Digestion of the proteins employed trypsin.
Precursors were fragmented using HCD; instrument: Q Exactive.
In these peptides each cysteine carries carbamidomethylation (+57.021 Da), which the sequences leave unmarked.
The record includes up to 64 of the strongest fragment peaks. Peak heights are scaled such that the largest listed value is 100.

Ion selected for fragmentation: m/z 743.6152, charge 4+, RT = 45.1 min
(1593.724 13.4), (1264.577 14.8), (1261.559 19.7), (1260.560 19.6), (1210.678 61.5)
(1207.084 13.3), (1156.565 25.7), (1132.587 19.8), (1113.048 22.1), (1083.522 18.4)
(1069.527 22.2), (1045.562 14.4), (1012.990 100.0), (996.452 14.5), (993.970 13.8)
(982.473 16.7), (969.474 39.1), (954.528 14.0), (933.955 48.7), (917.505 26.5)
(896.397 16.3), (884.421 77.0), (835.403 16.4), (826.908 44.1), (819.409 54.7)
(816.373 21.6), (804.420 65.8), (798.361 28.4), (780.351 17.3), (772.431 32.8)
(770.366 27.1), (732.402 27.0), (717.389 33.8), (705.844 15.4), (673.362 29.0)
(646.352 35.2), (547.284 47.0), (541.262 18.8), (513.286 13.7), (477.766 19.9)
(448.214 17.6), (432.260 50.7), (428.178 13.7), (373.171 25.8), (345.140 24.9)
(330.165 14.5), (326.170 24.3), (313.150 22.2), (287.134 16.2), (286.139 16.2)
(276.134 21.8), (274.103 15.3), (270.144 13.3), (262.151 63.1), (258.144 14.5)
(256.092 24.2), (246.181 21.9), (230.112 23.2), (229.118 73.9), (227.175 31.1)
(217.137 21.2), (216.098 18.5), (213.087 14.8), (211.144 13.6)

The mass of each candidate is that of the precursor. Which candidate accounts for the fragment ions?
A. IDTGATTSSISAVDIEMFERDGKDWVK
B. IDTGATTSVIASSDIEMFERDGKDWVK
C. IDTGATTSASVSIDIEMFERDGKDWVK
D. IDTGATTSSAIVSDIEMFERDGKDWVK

A - IDTGATTSSISAVDIEMFERDGKDWVK.

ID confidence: 0.99
Peak assignments:
y2	246.181
y3	432.260
y4	547.284
y6	732.402
y11++	705.844
y12++	770.366
y13++	826.908
y14++	884.421
y15++	933.955
y16++	969.474
y17++	1012.990
y18++	1069.527
y19++	1113.048
y20++	1156.565
y21++	1207.084
b2	229.118
b3	330.165
b6-H2O	541.262
b9-H2O	816.373
TGA internal	230.112
DTG-H2O internal	256.092
SAV internal	258.144
DTG internal	274.103
AVD internal	286.139
DTGA internal	345.140
SAVD internal	373.171